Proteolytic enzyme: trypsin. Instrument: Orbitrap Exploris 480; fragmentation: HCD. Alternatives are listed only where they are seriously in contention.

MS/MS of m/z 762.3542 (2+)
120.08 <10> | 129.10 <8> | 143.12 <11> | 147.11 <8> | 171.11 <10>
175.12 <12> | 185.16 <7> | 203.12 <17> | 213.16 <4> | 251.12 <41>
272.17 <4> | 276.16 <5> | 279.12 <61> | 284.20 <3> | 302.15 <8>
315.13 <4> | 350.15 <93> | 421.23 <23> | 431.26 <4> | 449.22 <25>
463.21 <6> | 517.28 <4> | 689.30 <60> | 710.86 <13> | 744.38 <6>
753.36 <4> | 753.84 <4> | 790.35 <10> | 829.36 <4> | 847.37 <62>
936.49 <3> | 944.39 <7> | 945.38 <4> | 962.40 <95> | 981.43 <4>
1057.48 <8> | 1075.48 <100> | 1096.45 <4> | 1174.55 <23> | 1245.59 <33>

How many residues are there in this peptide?
13 residues in total.

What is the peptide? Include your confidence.
FMAVIDGTPEC[Carbamidomethyl]QR (confidence 99%)

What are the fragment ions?
F immonium	120.08
AV-CO internal	143.12
AV internal	171.11
y1	175.12
VI-CO internal	185.16
VI internal	213.16
a2	251.12
b2	279.12
AVI internal	284.20
MAV internal	302.15
b3	350.15
a4	421.23
b4	449.22
y5	689.30
prec-NH3^2+	753.84
y6	790.35
y7-H2O	829.36
y7	847.37
y8-H2O	944.39
y8-NH3	945.38
y8	962.40
y9-H2O	1057.48
y9	1075.48
y10	1174.55
y11	1245.59

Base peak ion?
m/z: 1075.48 | Ion: y9 | Description: the last 9 residues (IDGTPECQR), charge 1+

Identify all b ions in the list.
b2, b3 and b4.